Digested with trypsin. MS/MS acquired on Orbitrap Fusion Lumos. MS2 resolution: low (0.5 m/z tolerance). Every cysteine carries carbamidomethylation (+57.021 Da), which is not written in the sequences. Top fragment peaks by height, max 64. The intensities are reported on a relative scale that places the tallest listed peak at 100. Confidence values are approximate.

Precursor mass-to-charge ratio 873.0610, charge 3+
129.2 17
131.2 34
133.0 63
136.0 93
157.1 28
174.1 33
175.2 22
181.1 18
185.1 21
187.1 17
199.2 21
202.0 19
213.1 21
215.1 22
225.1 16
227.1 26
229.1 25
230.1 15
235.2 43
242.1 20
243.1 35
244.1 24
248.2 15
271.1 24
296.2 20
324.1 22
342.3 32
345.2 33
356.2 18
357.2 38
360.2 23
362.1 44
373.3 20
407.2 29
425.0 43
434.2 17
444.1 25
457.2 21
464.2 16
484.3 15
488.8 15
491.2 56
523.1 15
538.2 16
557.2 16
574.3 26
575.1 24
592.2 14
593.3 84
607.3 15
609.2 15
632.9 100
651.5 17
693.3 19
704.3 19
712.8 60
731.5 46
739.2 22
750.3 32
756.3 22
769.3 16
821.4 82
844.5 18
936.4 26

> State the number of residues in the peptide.
23 residues in total.

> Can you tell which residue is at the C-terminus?
Arginine, written R.

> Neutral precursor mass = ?
The m/z less the proton mass (1.00728), all multiplied by 3, is 2616.161 Da.

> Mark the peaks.
| m/z | ion |
|---|---|
| 491.2 | y4 |
| 693.3 | y6 |
| 750.3 | y7 |
| 821.4 | y8 |
| 936.4 | y9 |
| 632.9 | y12++ |
| 712.8 | y13++ |
| 769.3 | y14++ |
| 202.0 | b2 |
| 362.1 | b3 |
| 739.2 | b6 |
| 157.1 | y1-H2O |
| 609.2 | b5-NH3 |
| 174.1 | a2 |
| 136.0 | immonium Y |

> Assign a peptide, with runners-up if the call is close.
  NSCYTLLEVLCPCADAGSDSTKR - 99%

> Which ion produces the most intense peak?
The peak at m/z 632.9 is assigned to y12++, which represents the last 12 residues (PCADAGSDSTKR), charge 2+.

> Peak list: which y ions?
y4, y6, y7, y8, y9, y12, y13 and y14.

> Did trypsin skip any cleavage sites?
The number of missed sites is 1: after K22.

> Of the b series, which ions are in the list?
b2, b3 and b6.